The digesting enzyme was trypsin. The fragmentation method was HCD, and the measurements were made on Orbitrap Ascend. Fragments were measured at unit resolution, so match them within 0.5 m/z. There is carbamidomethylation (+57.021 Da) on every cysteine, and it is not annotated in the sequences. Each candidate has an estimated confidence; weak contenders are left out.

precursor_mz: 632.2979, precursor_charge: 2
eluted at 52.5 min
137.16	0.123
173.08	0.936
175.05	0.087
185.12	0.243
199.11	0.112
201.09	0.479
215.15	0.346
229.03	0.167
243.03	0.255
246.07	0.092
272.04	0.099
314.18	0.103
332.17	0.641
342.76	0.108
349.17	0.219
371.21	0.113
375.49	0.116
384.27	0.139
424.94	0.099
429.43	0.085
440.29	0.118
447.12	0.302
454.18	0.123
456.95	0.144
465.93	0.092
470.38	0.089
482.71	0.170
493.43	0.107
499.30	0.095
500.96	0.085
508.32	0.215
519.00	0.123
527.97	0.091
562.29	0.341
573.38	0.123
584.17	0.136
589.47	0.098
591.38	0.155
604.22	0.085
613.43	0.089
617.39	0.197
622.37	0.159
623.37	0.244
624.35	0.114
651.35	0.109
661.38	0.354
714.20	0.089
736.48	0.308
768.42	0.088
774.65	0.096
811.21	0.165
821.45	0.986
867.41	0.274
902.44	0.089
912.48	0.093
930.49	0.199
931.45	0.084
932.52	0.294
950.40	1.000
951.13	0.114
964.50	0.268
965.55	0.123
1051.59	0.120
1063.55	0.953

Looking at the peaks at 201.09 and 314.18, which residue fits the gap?
Gap of 113.09 observed, consistent with residue mass 113.08 for leucine or isoleucine (L/I).

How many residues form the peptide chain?
10 residues.

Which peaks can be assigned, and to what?
185.12 y1 +R(+10); 332.17 y2 +F; 447.12 y3 +D; 562.29 y4 +D; 661.38 y5 +V; 821.45 y6 +C; 950.40 y7 +E; 1063.55 y8 +I; 201.09 b2 +SI; 314.18 b3 +I; 932.52 b8; 173.08 a2; 623.37 precursor-H2O²⁺

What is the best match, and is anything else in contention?
- SIIECVDDFR(+10) (confidence 0.99)

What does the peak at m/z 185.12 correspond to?
m/z: 185.12 | Ion: y1 | Description: the last residue (R), charge 1+

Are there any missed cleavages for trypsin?
Zero missed sites.